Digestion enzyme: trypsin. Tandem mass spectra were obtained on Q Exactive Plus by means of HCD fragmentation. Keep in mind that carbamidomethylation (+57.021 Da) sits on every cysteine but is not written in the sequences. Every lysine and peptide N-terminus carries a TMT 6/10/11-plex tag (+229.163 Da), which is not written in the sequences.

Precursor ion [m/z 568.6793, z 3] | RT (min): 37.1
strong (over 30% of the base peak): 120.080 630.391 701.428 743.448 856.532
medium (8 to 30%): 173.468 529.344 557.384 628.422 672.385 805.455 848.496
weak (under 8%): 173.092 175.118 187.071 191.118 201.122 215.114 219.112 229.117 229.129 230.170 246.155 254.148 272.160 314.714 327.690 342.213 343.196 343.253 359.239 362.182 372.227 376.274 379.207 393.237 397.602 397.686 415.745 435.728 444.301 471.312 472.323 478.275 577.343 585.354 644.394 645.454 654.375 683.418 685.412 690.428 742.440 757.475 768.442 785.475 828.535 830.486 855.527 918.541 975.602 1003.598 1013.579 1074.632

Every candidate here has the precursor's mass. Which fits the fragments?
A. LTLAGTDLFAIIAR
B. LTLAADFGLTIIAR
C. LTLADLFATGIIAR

Pick C, LTLADLFATGIIAR.

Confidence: high
Assigned peaks:
  175.118 y1
  246.155 y2
  359.239 y3
  472.323 y4
  529.344 y5
  630.391 y6
  701.428 y7
  848.496 y8
  343.253 b1
  444.301 b2
  557.384 b3
  628.422 b4
  743.448 b5
  856.532 b6
  1003.598 b7
  1074.632 b8
  229.129 y2-NH3
  342.213 y3-NH3
  683.418 y7-H2O
  830.486 y8-H2O
  415.745 y8-H2O(2+)
  672.385 y13-H2O(2+)
  828.535 a6
  975.602 a7
  173.092 internal-AT
  187.071 internal-AD
  191.118 internal-FA-CO
  201.122 internal-DL-CO
  219.112 internal-FA
  229.117 internal-DL
  254.148 internal-TGI-H2O
  272.160 internal-TGI
  343.196 internal-ATGI
  120.080 F immonium
  230.170 intact tag